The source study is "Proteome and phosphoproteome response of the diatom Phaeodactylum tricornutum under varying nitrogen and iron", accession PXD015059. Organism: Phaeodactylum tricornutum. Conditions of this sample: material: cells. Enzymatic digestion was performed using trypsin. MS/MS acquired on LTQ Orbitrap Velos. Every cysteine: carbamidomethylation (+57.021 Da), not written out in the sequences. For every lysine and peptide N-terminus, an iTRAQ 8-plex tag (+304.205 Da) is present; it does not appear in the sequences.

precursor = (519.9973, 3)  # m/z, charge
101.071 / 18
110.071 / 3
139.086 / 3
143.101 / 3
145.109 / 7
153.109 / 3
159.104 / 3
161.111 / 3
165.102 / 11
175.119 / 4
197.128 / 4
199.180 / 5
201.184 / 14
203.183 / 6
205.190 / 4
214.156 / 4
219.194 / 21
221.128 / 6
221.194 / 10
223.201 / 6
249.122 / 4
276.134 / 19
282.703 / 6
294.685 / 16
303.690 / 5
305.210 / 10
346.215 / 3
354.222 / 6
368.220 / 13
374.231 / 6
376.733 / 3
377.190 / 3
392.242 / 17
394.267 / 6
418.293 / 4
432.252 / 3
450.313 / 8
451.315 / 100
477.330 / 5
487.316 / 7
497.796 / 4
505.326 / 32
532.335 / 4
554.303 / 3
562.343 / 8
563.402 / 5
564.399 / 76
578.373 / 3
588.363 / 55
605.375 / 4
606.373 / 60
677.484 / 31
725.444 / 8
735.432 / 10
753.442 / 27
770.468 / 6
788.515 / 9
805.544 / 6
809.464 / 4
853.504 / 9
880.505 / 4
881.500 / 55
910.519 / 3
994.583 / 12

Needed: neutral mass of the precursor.
1556.970 Da, from (m/z − 1.00728) × 3.

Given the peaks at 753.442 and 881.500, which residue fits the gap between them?
The residue matching the gap of 128.058 is glutamine (Q), residue mass 128.059.

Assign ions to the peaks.
immonium Q = 101.071 | internal TF-CO = 221.128 | internal TF = 249.122 | internal FQ = 276.134 | y_2++ = 282.703 | whole tag = 305.210 | b_1 = 392.242 | y_1 = 451.315 | a_2 = 477.330 | b_2-H2O = 487.316 | b_2 = 505.326 | y_2 = 564.399 | a_3 = 578.373 | b_3-H2O = 588.363 | b_3 = 606.373 | y_3 = 677.484 | a_4 = 725.444 | b_4-H2O = 735.432 | b_4 = 753.442 | y_4-NH3 = 788.515 | y_4 = 805.544 | a_5 = 853.504 | b_5 = 881.500 | b_6 = 994.583

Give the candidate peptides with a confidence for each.
SLTFQLLK (prob. 99%)

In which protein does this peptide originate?
Peptidase S59 domain-containing protein (PTTT1_LOCUS11406, A0A8J9T8E7), residues 1398 to 1405.

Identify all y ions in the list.
y1, y2, y3 and y4.

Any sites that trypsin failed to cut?
Zero.